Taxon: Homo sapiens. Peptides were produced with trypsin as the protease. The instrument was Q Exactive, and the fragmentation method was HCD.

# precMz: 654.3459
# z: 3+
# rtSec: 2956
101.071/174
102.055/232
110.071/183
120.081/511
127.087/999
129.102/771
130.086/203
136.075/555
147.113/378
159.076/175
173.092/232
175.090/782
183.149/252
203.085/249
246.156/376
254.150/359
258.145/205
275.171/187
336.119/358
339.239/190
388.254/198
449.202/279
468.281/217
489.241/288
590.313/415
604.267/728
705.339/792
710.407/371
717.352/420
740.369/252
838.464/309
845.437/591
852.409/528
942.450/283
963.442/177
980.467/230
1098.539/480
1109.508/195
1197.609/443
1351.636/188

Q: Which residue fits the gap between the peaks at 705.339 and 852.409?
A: The gap comes to 147.070. The residue that fits is phenylalanine (F), residue mass 147.068.

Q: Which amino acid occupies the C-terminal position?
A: That is lysine (K).

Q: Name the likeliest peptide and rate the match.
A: {"ASIPLKELEQFN[Deamidated]SDIQK": "firm, 99%"}

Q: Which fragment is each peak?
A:
| m/z | ion |
|---|---|
| 101.071 | Imm-Q |
| 102.055 | Imm-E |
| 120.081 | Imm-F |
| 129.102 | y1-H2O |
| 130.086 | y1-NH3 |
| 147.113 | y1 |
| 159.076 | b2 |
| 254.150 | b3-H2O |
| 258.145 | y2-NH3 |
| 275.171 | y2 |
| 339.239 | int. PLK |
| 388.254 | y3 |
| 468.281 | int. PLKE |
| 590.313 | y5 |
| 705.339 | y6 |
| 710.407 | int. PLKELE |
| 740.369 | y12^2 |
| 845.437 | y14^2 |
| 852.409 | y7 |
| 963.442 | y8-NH3 |
| 980.467 | y8 |
| 1109.508 | y9 |
| 1351.636 | y11 |

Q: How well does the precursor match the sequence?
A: That is an error of +0.3 ppm, since the calculated m/z is 654.3457.

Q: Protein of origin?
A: Dystrophin (DMD, P11532), residues 1776 to 1792.

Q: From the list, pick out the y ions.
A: y1, y2, y3, y5, y6, y7, y8, y9, y11, y12 and y14.

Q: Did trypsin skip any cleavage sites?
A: Cleavage was missed after K6, for a total of 1.